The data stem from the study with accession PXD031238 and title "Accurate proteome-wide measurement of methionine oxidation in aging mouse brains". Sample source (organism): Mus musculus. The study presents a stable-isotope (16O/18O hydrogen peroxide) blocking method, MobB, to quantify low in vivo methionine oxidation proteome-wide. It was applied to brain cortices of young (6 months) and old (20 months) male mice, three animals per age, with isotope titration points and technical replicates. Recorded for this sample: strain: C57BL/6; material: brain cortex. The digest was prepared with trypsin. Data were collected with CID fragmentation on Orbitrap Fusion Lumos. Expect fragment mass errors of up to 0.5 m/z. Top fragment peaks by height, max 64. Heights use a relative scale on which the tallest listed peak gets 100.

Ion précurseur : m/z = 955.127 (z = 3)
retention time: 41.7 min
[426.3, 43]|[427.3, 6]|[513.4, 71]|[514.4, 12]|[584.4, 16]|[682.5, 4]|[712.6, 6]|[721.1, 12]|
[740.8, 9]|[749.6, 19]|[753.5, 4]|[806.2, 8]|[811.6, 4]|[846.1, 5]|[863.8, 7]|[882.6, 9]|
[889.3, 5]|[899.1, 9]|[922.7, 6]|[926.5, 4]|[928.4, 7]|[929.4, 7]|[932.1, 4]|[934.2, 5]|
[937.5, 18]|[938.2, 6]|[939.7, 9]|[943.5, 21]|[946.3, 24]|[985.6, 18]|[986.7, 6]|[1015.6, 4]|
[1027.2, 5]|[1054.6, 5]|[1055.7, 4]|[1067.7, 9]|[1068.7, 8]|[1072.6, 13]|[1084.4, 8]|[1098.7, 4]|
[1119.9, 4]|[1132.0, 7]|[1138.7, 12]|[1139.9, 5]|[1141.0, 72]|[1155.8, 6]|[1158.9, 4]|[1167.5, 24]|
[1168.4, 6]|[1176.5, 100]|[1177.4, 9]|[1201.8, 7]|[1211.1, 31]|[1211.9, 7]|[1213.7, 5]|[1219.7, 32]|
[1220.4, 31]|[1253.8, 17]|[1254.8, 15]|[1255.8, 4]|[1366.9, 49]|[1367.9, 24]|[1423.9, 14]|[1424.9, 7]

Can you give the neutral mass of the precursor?
2862.359 Da. Working: subtract the proton mass 1.00728 from the m/z, then multiply by 3.

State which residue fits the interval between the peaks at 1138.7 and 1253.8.
The residue matching the gap of 115.1 is aspartate (D), residue mass 115.0.

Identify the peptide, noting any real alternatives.
LPSGPTEAEGQADLGPSTSEQNLASPGPR
Chance of being right: 99%

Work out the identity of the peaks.
426.3 -> y4 | 513.4 -> y5 | 584.4 -> y6 | 811.6 -> y8 | 939.7 -> y9 | 1068.7 -> y10 | 1155.8 -> y11 | 721.1 -> y14++ | 749.6 -> y15++ | 806.2 -> y16++ | 863.8 -> y17++ | 682.5 -> b7 | 753.5 -> b8 | 882.6 -> b9 | 1067.7 -> b11 | 1138.7 -> b12 | 1253.8 -> b13 | 1366.9 -> b14 | 1423.9 -> b15 | 1027.2 -> b21++ | 1084.4 -> b22++ | 1141.0 -> b23++ | 1176.5 -> b24++ | 1219.7 -> b25++ | 846.1 -> b18-H2O++ | 427.3 -> y4 isotope | 514.4 -> y5 isotope | 1139.9 -> b12 isotope | 1254.8 -> b13 isotope | 1367.9 -> b14 isotope | 1424.9 -> b15 isotope

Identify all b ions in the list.
b7, b8, b9, b11, b12, b13, b14, b15, b21, b22, b23, b24 and b25.